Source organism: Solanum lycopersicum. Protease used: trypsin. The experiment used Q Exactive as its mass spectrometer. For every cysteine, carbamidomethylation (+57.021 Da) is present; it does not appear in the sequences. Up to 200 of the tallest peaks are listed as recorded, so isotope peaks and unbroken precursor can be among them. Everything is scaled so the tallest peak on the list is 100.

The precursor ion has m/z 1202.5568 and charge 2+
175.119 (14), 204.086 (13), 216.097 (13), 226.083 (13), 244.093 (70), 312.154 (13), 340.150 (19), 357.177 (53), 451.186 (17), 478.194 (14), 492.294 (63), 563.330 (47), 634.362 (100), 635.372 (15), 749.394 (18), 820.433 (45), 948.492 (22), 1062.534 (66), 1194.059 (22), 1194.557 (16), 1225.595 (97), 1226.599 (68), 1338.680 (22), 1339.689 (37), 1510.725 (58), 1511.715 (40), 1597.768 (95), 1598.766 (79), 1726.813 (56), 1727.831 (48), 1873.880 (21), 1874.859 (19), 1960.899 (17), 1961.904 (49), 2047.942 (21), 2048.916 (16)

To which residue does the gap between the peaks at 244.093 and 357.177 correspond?
Measured gap 113.084 versus residue mass 113.084: a match to leucine or isoleucine (L/I).

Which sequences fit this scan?
1. QDISSFESGDIYNQADAAGFIR - 0.99

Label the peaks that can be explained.
634.362 y(6), 1225.595 y(11), 1597.768 y(15), 1598.766 y(15) isotope, 244.093 b(2), 1226.599 y(11) isotope, 1062.534 y(10), 492.294 y(4), 1510.725 y(14), 1726.813 y(16), 357.177 b(3), 1727.831 y(16) isotope, 563.330 y(5), 820.433 y(8), 1338.680 y(12), 948.492 y(9), 2047.942 y(19), 1873.880 y(17), 340.150 b(3)-17, 749.394 y(7), 1960.899 y(18), 175.119 y(1), 226.083 b(2)-18, 216.097 a(2)

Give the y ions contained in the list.
y1, y4, y5, y6, y7, y8, y9, y10, y11, y12, y14, y15, y16, y17, y18 and y19.

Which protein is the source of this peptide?
argininosuccinate synthase (ASS, K4BXV0), residues 457 to 478.

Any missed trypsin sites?
Zero.